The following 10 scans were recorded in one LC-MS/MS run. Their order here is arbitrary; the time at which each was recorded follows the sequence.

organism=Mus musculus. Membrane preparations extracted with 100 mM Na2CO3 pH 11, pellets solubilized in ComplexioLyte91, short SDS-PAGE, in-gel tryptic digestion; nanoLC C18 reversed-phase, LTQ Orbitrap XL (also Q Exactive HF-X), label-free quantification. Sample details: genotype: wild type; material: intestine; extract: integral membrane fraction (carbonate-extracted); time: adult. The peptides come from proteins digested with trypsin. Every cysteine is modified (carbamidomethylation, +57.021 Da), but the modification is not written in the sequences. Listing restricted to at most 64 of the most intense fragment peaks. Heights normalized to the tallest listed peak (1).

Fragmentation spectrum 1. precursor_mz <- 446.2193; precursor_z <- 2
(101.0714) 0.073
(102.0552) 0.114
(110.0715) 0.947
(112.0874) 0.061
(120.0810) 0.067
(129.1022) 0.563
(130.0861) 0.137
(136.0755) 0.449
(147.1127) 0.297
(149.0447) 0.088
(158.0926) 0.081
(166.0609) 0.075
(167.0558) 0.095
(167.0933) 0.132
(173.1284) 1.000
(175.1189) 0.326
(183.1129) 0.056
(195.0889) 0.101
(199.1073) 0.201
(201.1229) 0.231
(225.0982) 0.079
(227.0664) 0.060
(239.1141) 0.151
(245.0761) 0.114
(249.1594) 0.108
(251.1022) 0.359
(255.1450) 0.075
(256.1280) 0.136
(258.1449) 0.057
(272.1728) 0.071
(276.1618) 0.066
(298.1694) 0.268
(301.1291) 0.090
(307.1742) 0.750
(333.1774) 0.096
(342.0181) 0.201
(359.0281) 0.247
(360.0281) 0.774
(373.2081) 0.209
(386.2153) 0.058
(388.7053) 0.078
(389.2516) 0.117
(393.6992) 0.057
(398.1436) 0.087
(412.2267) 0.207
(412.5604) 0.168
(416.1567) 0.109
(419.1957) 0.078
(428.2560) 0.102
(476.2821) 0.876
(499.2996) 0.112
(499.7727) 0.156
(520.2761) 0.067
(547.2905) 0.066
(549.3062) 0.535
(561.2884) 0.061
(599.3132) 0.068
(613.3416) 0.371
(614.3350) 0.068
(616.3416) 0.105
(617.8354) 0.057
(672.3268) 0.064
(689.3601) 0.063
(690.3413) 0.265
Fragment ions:
| m/z | ion |
|---|---|
| 175.1189 | y1 +R |
| 389.2516 | y3 +LT |
| 476.2821 | y4 +S |
| 613.3416 | y5 +H |
| 307.1742 | y5++ |
| 388.7053 | y6++ +Y |
| 416.1567 | b3 +DYH |
| 158.0926 | y1-NH3 |
| 298.1694 | y5-H2O++ |
| 398.1436 | b3-H2O |
| 251.1022 | a2 |
| 110.0715 | imm H |
| 112.0874 | imm R-NH3 |
| 136.0755 | imm Y |
Candidate: DYHSLTR
ID confidence: firm
Eluted at 35.2 min

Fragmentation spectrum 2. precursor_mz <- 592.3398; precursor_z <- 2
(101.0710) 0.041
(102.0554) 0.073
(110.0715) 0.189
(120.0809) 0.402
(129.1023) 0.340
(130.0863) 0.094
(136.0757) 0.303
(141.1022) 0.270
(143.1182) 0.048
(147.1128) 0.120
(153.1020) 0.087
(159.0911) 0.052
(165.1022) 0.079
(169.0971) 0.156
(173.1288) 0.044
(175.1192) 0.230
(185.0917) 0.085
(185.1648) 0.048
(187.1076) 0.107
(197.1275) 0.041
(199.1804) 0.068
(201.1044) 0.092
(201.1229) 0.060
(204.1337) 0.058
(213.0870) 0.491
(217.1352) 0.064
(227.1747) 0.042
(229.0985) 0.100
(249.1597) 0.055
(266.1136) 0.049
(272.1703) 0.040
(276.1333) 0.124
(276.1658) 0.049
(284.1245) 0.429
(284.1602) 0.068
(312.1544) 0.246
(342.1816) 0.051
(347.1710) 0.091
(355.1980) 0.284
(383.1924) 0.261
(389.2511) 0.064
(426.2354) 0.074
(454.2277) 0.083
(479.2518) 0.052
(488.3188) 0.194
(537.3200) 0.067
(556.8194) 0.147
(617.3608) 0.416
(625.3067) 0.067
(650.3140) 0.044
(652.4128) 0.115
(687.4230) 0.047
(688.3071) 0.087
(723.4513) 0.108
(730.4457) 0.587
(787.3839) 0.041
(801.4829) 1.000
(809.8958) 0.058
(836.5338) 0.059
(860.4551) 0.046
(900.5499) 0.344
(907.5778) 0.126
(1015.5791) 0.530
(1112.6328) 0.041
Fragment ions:
| m/z | ion |
|---|---|
| 175.1192 | y1 +R |
| 276.1658 | y2 +T |
| 389.2511 | y3 +L |
| 488.3188 | y4 +V |
| 617.3608 | y5 +E |
| 730.4457 | y6 +I |
| 801.4829 | y7 +A |
| 900.5499 | y8 +V |
| 1015.5791 | y9 +D |
| 1112.6328 | y10 +P |
| 556.8194 | y10++ |
| 169.0971 | b2 +AP |
| 284.1245 | b3 +D |
| 383.1924 | b4 +V |
| 454.2277 | b5 +A |
| 266.1136 | b3-H2O |
| 141.1022 | a2 |
| 355.1980 | a4 |
| 426.2354 | a5 |
| 185.0917 | int. PD-CO |
| 213.0870 | int. PD |
| 312.1544 | int. PDV |
| 102.0554 | imm E |
Candidate: APDVAIEVLTR
ID confidence: firm
Eluted at 96.4 min

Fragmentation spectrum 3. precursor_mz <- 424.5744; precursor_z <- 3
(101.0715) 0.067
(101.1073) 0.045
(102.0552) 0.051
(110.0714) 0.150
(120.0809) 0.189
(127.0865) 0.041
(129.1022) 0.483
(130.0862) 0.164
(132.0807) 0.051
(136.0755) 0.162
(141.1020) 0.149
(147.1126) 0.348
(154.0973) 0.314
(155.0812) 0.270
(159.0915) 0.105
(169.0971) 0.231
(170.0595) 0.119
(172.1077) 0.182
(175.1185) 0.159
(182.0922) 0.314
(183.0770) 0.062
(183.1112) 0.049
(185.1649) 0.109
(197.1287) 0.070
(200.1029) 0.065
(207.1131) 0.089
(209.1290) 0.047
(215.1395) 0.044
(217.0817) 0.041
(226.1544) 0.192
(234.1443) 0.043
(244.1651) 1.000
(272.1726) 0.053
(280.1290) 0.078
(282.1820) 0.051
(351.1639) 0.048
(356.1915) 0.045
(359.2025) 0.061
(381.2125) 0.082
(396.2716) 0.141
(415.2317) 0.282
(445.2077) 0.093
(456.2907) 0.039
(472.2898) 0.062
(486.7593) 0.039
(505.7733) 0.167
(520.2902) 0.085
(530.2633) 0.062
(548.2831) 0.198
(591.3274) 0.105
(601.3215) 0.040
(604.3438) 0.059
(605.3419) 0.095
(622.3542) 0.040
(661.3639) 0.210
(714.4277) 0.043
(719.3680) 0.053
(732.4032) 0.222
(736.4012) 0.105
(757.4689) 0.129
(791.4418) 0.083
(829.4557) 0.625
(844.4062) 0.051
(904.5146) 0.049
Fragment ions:
| m/z | ion |
|---|---|
| 147.1126 | y1 +K |
| 244.1651 | y2 +P |
| 791.4418 | y6 |
| 200.1029 | b2 +QA |
| 129.1022 | y1-H2O |
| 130.0862 | y1-NH3 |
| 226.1544 | y2-H2O |
| 182.0922 | b2-H2O |
| 183.0770 | b2-NH3 |
| 280.1290 | b3-NH3 |
| 351.1639 | b4-NH3 |
| 505.7733 | b9-H2O++ |
| 101.0715 | a1 |
| 172.1077 | a2 |
| 282.1820 | int. PAI |
| 548.2831 | int. YLRD |
| 714.4277 | int. PAIYLR |
| 101.1073 | imm K |
| 136.0755 | imm Y |
Candidate: QAPAIYLRDPK
ID confidence: firm
Probable second peptide in the scan: LNQLFSK, charge 2, m/z 425.25; its peaks: y2 234.1443, b3 356.1915, y3 381.2125, y5 622.3542, y6 736.4012
Eluted at 60.8 min

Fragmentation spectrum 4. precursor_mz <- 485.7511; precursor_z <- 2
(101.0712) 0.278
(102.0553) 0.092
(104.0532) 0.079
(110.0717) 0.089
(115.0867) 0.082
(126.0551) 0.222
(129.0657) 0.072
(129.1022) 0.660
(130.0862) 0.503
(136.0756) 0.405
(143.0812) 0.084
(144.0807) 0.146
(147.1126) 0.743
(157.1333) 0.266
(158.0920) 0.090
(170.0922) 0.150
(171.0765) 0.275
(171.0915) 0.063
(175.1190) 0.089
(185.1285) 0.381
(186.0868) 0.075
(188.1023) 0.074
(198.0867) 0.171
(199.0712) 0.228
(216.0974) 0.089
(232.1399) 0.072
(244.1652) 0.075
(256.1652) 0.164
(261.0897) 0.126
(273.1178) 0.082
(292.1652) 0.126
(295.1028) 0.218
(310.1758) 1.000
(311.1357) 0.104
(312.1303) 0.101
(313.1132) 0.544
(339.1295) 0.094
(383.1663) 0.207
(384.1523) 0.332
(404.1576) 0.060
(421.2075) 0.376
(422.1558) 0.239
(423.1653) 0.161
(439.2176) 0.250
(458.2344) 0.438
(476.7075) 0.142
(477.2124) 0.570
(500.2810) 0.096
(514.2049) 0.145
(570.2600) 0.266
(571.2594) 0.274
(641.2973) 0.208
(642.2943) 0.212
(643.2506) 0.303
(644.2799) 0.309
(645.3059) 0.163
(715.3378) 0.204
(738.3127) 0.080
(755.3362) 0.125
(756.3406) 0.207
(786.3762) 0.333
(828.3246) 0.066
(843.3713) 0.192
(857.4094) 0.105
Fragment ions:
| m/z | ion |
|---|---|
| 175.1190 | y1 +R |
| 232.1399 | y2 +G |
| 458.2344 | y4 +PE |
| 715.3378 | y7 +AGE |
| 786.3762 | y8 +A |
| 857.4094 | y9 +A |
| 185.1285 | b2 +LA |
| 256.1652 | b3 +A |
| 158.0920 | y1-NH3 |
| 157.1333 | a2 |
| 102.0553 | imm E |
Candidate: LAAAGEPEGR
ID confidence: firm
Eluted at 29.9 min

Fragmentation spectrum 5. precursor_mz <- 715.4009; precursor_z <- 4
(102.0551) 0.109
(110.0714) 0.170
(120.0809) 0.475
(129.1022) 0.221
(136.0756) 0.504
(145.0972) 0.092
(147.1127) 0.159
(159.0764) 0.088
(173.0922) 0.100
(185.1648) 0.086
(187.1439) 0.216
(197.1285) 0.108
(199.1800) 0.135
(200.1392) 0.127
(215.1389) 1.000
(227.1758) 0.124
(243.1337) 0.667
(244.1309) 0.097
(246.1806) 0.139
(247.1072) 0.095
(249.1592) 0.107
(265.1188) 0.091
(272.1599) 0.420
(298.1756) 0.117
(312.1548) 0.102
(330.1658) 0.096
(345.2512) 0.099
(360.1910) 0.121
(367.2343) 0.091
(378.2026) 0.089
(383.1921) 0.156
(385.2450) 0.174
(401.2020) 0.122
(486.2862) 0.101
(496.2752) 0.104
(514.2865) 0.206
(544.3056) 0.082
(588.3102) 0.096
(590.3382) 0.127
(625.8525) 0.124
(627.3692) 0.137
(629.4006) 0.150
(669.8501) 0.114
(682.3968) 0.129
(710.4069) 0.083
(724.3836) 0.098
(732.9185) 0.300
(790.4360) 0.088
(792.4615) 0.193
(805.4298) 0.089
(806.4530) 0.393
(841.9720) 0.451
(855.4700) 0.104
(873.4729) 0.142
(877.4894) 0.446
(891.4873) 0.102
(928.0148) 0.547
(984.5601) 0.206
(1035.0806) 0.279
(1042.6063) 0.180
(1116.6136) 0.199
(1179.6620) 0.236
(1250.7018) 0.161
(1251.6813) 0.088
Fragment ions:
| m/z | ion |
|---|---|
| 147.1127 | y1 +K |
| 246.1806 | y2 +V |
| 345.2512 | y3 +V |
| 629.4006 | y6 +GVQ |
| 792.4615 | y7 +Y |
| 1042.6063 | y9 +IH |
| 1179.6620 | y10 +H |
| 590.3382 | y10++ |
| 1250.7018 | y11 +A |
| 625.8525 | y11++ |
| 682.3968 | y12++ +L |
| 732.9185 | y13++ +T |
| 806.4530 | y14++ +F |
| 841.9720 | y15++ +A |
| 877.4894 | y16++ +A |
| 928.0148 | y17++ +T |
| 984.5601 | y18++ +L |
| 1035.0806 | y19++ +T |
| 1116.6136 | y20++ +Y |
| 243.1337 | b2 +LE |
| 330.1658 | b3 +S |
| 401.2020 | b4 +A |
| 514.2865 | b5 +L |
| 627.3692 | b6 +L |
| 790.4360 | b7 +Y |
| 891.4873 | b8 +T |
| 129.1022 | y1-H2O |
| 312.1548 | b3-H2O |
| 383.1921 | b4-H2O |
| 496.2752 | b5-H2O |
| 873.4729 | b8-H2O |
| 215.1389 | a2 |
| 145.0972 | int. TA-CO |
| 159.0764 | int. SA |
| 173.0922 | int. TA |
| 199.1800 | int. LL-CO |
| 227.1758 | int. LL |
| 244.1309 | int. TAA |
| 247.1072 | int. YT-H2O |
| 265.1188 | int. YT |
| 272.1599 | int. SAL |
| 360.1910 | int. LYT-H2O |
| 378.2026 | int. LYT |
| 385.2450 | int. SALL |
| 102.0551 | imm E |
| 110.0714 | imm H |
| 120.0809 | imm F |
| 136.0756 | imm Y |
Candidate: LESALLYTLTAAFTLAHIHYGVQVVK
ID confidence: firm
Eluted at 142.9 min

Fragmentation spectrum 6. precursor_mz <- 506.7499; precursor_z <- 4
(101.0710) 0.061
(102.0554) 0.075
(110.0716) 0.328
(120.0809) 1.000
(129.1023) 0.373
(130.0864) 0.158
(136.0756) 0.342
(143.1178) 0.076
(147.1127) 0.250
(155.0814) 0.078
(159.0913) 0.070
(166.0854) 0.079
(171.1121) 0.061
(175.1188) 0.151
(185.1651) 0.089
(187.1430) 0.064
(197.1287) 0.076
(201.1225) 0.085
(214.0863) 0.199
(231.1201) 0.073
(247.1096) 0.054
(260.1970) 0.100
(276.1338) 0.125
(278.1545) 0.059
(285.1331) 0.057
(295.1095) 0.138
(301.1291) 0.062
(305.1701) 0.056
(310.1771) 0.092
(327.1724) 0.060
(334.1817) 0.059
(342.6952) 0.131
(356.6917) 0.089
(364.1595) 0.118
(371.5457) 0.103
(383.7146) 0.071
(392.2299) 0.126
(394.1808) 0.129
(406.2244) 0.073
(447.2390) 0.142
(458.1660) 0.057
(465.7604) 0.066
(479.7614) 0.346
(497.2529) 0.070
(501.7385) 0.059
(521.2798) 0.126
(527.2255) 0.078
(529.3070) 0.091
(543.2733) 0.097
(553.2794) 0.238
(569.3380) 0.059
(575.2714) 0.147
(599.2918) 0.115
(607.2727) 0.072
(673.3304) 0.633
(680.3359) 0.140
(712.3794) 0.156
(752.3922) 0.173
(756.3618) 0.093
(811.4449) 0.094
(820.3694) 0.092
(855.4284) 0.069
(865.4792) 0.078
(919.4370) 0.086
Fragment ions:
| m/z | ion |
|---|---|
| 147.1127 | y1 +K |
| 310.1771 | y2 +Y |
| 447.2390 | y3 +H |
| 673.3304 | y5 +PE |
| 820.3694 | y6 +M(ox) |
| 919.4370 | y7 +V |
| 607.2727 | y9++ +FM(ox) |
| 599.2918 | b5 |
| 712.3794 | b6 +L |
| 356.6917 | b6++ |
| 811.4449 | b7 +V |
| 406.2244 | b7++ |
| 479.7614 | b8++ +F |
| 553.2794 | b9++ +M(ox) |
| 129.1023 | y1-H2O |
| 130.0864 | y1-NH3 |
| 575.2714 | y9-CH4SO++ |
| 305.1701 | b3-H2O |
| 247.1096 | int. M(ox)V |
| 285.1331 | int. HF |
| 295.1095 | int. FM(ox) |
| 301.1291 | int. HY |
| 364.1595 | int. PEH |
| 394.1808 | int. VFM(ox) |
| 527.2255 | int. PEHY |
| 102.0554 | imm E |
| 110.0716 | imm H |
| 120.0809 | imm F |
| 136.0756 | imm Y |
Candidate: GKHFELVFM(ox)VM(ox)PEHYK
ID confidence: firm
Eluted at 84.7 min

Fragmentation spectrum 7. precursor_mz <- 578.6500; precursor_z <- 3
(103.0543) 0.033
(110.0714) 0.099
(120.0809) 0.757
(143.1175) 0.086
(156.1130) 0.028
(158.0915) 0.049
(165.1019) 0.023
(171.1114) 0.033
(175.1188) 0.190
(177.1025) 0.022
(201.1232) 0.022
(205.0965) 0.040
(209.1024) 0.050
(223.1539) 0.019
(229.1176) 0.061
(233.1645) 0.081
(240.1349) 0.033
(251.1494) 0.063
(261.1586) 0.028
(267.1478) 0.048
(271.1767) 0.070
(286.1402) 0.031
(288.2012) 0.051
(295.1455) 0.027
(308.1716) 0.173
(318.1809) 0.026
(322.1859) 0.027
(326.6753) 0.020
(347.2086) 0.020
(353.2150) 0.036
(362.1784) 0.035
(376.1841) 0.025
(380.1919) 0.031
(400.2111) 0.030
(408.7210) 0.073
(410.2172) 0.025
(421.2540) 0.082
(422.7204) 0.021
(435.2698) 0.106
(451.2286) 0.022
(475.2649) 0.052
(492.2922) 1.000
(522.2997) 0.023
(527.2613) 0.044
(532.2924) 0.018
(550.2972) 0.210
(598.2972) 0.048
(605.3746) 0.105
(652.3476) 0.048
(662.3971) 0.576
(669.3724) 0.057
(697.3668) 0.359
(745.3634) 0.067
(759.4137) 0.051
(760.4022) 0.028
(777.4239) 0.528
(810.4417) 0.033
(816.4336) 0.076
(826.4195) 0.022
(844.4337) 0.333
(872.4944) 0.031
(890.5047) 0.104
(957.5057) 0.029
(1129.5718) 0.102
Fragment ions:
| m/z | ion |
|---|---|
| 175.1188 | y1 +R |
| 288.2012 | y2 +L |
| 435.2698 | y3 +F |
| 492.2922 | y4 +G |
| 605.3746 | y5 +L |
| 662.3971 | y6 +G |
| 777.4239 | y7 +D |
| 890.5047 | y8 +L |
| 171.1114 | b2 +VA |
| 308.1716 | b3 +H |
| 421.2540 | b4 +L |
| 550.2972 | b5 +E |
| 697.3668 | b6 +F |
| 844.4337 | b7 +F |
| 422.7204 | b7++ |
| 1129.5718 | b10 +LDG |
| 158.0915 | y1-NH3 |
| 271.1767 | y2-NH3 |
| 475.2649 | y4-NH3 |
| 759.4137 | y7-H2O |
| 760.4022 | y7-NH3 |
| 872.4944 | y8-H2O |
| 532.2924 | b5-H2O |
| 826.4195 | b7-H2O |
| 143.1175 | a2 |
| 522.2997 | a5 |
| 669.3724 | a6 |
| 816.4336 | a7 |
| 177.1025 | int. GF-CO |
| 201.1232 | int. LD-CO |
| 205.0965 | int. GF |
| 209.1024 | int. AH |
| 223.1539 | int. HL-CO |
| 229.1176 | int. LD |
| 233.1645 | int. FL-CO |
| 251.1494 | int. HL |
| 261.1586 | int. FL |
| 267.1478 | int. FF-CO |
| 286.1402 | int. LDG |
| 295.1455 | int. FF |
| 318.1809 | int. LGF |
| 322.1859 | int. AHL |
| 362.1784 | int. HLE-H2O |
| 376.1841 | int. FLD |
| 380.1919 | int. HLE |
| 451.2286 | int. AHLE |
| 527.2613 | int. HLEF |
| 110.0714 | imm H |
| 120.0809 | imm F |
Candidate: VAHLEFFLDGLGFLR
ID confidence: firm
Eluted at 138.9 min

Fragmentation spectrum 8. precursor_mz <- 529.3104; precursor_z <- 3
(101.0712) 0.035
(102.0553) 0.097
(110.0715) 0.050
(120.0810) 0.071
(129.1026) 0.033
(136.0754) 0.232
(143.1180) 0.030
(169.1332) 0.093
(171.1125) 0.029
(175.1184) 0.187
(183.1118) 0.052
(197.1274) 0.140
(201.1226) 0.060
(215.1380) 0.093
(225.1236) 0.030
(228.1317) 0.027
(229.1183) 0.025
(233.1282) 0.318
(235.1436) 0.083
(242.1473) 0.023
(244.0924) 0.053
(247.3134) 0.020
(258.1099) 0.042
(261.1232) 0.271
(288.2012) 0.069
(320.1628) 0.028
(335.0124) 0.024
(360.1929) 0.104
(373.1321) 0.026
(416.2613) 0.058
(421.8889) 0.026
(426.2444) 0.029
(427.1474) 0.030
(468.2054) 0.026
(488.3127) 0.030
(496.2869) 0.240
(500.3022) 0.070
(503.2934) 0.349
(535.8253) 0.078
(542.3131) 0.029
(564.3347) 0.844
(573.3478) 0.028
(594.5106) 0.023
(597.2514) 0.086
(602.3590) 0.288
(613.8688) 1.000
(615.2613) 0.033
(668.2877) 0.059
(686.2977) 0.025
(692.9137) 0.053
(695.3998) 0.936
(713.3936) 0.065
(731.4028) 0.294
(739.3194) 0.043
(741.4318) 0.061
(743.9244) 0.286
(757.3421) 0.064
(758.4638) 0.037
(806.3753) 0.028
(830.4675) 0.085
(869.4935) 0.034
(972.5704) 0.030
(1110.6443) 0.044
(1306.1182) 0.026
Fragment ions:
| m/z | ion |
|---|---|
| 175.1184 | y1 +R |
| 758.4638 | y7 |
| 500.3022 | y9++ +LQ |
| 535.8253 | y10++ +A |
| 564.3347 | y11++ +G |
| 613.8688 | y12++ +V |
| 695.3998 | y13++ +Y |
| 743.9244 | y14++ +P |
| 496.2869 | y14+++ |
| 197.1274 | b2 +VP |
| 360.1929 | b3 +Y |
| 741.4318 | y7-NH3 |
| 869.4935 | y8-NH3 |
| 1110.6443 | y11-NH3 |
| 169.1332 | a2 |
| 143.1180 | int. GL-CO |
| 171.1125 | int. GL |
| 183.1118 | int. TV-H2O |
| 201.1226 | int. TV |
| 215.1380 | int. LT |
| 228.1317 | int. VGA |
| 233.1282 | int. PY-CO |
| 242.1473 | int. LQ |
| 261.1232 | int. PY |
| 101.0712 | imm Q |
| 136.0754 | imm Y |
Candidate: VPYVGALQGGLTVRR
ID confidence: firm
Probable second peptide in the scan: EIDQEAAVEVSQLR, charge 3, m/z 529.61; its peaks: y2 288.2012, y3 416.2613, y4 503.2934, y5 602.3590, b5 615.2613, b6 686.2977, y6 731.4028, y7 830.4675
Eluted at 89.4 min

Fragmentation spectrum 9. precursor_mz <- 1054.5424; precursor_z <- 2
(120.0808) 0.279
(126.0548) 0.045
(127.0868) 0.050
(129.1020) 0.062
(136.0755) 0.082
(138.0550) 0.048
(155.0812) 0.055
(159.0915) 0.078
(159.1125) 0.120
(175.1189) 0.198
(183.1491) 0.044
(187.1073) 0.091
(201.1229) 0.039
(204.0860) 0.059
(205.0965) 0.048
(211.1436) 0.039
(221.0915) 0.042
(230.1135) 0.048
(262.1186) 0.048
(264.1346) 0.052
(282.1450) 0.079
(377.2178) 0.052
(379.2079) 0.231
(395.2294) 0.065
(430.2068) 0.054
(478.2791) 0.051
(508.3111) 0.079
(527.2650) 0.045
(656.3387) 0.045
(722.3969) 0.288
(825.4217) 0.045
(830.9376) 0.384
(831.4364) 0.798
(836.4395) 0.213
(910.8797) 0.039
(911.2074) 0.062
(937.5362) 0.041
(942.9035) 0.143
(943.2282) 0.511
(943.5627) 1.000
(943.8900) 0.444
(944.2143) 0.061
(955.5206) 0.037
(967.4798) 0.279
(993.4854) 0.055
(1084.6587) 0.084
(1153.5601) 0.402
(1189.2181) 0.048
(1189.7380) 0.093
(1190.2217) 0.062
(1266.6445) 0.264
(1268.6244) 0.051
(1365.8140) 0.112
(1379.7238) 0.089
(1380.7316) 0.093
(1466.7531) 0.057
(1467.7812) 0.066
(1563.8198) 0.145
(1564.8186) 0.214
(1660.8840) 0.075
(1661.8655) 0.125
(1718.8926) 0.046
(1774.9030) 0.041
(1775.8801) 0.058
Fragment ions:
| m/z | ion |
|---|---|
| 175.1189 | y1 +R |
| 379.2079 | y3 +GF |
| 478.2791 | y4 +V |
| 722.3969 | y6 +PF |
| 836.4395 | y7 +N |
| 967.4798 | y8 +M |
| 1153.5601 | y9 +W |
| 1266.6445 | y10 +L |
| 1379.7238 | y11 +L |
| 1466.7531 | y12 +S |
| 1563.8198 | y13 +P |
| 830.9376 | y14++ +P |
| 1774.9030 | y16 +GG |
| 187.1073 | b2 +SV |
| 955.5206 | b10 |
| 430.2068 | b5-H2O |
| 527.2650 | b6-H2O |
| 159.1125 | a2 |
| 262.1186 | int. FGG |
| 264.1346 | int. PPS-H2O |
| 282.1450 | int. PPS |
| 395.2294 | int. PPSL |
| 508.3111 | int. PPSLL |
| 120.0808 | imm F |
| 159.0915 | imm W |
| 1380.7316 | y11 isotope |
| 1564.8186 | y13 isotope |
Candidate: SVFGGPPSLLWMNPFVGFR
ID confidence: firm
Eluted at 144.0 min

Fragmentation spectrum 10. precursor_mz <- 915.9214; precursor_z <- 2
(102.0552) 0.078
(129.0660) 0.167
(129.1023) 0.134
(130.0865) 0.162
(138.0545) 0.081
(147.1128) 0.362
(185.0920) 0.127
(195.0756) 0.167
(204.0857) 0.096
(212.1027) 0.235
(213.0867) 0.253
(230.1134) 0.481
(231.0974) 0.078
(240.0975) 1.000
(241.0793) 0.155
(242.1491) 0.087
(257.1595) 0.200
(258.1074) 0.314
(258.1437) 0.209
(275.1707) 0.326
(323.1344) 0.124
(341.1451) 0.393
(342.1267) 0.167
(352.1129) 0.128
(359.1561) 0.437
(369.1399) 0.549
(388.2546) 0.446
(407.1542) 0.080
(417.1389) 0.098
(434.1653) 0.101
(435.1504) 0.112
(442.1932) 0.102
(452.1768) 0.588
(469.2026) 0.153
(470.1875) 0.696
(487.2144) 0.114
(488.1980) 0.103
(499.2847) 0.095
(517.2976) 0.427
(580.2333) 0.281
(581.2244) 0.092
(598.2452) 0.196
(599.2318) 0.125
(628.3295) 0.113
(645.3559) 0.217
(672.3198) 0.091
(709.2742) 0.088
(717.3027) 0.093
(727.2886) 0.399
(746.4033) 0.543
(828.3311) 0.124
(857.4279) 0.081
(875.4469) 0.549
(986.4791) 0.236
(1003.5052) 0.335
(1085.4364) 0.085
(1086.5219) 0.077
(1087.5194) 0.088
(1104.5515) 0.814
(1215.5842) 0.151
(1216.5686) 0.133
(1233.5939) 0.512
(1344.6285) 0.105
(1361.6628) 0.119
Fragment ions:
| m/z | ion |
|---|---|
| 147.1128 | y1 +K |
| 275.1707 | y2 +Q |
| 388.2546 | y3 +L |
| 517.2976 | y4 +E |
| 645.3559 | y5 +Q |
| 746.4033 | y6 +T |
| 875.4469 | y7 +E |
| 1003.5052 | y8 +Q |
| 1104.5515 | y9 +T |
| 1233.5939 | y10 +E |
| 1361.6628 | y11 +Q |
| 240.0975 | b2 +(pyro)-QQ |
| 369.1399 | b3 +E |
| 470.1875 | b4 +T |
| 598.2452 | b5 +Q |
| 727.2886 | b6 +E |
| 828.3311 | b7 +T |
| 1085.4364 | b9 +QE |
| 129.1023 | y1-H2O |
| 130.0865 | y1-NH3 |
| 257.1595 | y2-H2O |
| 258.1437 | y2-NH3 |
| 499.2847 | y4-H2O |
| 628.3295 | y5-NH3 |
| 857.4279 | y7-H2O |
| 986.4791 | y8-NH3 |
| 1087.5194 | y9-NH3 |
| 1215.5842 | y10-H2O |
| 1216.5686 | y10-NH3 |
| 1344.6285 | y11-NH3 |
| 672.3198 | y11-H2O++ |
| 352.1129 | b3-NH3 |
| 452.1768 | b4-H2O |
| 580.2333 | b5-H2O |
| 581.2244 | b5-NH3 |
| 709.2742 | b6-H2O |
| 212.1027 | a2 |
| 341.1451 | a3 |
| 442.1932 | a4 |
| 213.0867 | int. ET-H2O |
| 230.1134 | int. TQ |
| 231.0974 | int. ET |
| 242.1491 | int. LQ |
| 258.1074 | int. QE |
| 359.1561 | int. QET |
| 487.2144 | int. QETQ |
| 488.1980 | int. ETQE |
| 102.0552 | imm E |
Candidate: (pyro)-QQETQETQETQELQK
ID confidence: firm
Eluted at 54.3 min